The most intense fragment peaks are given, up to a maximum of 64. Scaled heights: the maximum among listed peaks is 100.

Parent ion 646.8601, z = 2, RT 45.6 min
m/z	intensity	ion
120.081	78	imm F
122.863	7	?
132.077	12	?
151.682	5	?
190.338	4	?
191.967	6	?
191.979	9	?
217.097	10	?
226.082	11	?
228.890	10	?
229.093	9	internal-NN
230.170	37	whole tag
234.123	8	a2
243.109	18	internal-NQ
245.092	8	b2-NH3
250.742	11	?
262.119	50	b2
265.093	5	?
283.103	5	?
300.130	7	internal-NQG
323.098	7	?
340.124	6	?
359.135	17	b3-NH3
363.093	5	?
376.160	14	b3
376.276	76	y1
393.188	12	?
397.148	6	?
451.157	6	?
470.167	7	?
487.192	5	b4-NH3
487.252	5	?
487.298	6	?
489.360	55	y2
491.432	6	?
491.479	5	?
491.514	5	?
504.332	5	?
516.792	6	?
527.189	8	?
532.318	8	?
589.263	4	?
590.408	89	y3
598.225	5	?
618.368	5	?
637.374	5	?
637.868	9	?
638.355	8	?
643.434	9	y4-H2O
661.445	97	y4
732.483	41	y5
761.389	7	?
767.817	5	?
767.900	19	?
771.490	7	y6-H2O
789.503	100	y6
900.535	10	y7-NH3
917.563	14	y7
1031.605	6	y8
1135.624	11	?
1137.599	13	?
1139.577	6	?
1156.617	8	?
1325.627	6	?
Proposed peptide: FNNQGAATLK[+229.1629] - 99%
Modified residues: a TMT 6/10/11-plex tag on K10
Formula: C54[13C]4H94N15[15N]O17
Precursor error: -2.4 ppm
Bond coverage: 8 of 9
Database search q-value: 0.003
Order taken from the database: F1-N2

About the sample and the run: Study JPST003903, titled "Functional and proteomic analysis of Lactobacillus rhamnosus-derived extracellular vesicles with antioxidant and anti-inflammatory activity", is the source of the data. Material from Lacticaseibacillus rhamnosus was analysed. Recorded for this sample: strain: BS-Pro-8 (KCTC 15876BP); material: bacterial vesicles (extracellular vesicles and cell-derived vesicles, pooled); method: TMT 6-plex, nano-LC C18, Orbitrap Exploris 480; tmt channels: extracellular vesicles and cell-derived vesicles. Proteins were cut into peptides with trypsin. Precursors were fragmented using HCD.